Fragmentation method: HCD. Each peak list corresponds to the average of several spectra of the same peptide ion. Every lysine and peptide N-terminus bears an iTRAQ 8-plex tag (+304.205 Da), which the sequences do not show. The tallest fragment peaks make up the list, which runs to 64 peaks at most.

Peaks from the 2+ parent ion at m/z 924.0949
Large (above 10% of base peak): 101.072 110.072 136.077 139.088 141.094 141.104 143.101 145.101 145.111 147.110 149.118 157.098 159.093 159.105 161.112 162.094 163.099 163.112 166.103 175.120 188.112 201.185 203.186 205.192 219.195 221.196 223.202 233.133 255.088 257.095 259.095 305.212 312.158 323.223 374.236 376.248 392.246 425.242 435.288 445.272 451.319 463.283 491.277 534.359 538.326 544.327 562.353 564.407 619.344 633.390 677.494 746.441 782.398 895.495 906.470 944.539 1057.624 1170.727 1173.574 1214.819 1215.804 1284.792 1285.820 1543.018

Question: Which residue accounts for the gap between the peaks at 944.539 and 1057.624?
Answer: Peak-to-peak difference 113.085; matches leucine or isoleucine (L/I), residue mass 113.084.

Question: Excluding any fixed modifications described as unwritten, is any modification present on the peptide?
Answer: The answer is no.

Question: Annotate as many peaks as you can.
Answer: 451.32 [y1 +K], 564.41 [y2 +L], 677.49 [y3 +L], 392.25 [b1 +S], 463.28 [b2 +A], 562.35 [b3 +V], 633.39 [b4 +A], 944.54 [b7 +PVD], 1057.62 [b8 +L], 445.27 [b2-H2O], 435.29 [a2], 534.36 [a3], 312.16 [PVD internal], 425.24 [PVDL internal], 538.33 [PVDLI internal], 305.21 [intact tag]

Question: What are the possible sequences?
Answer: SAVAPVDLILLK
Posterior probability: 0.99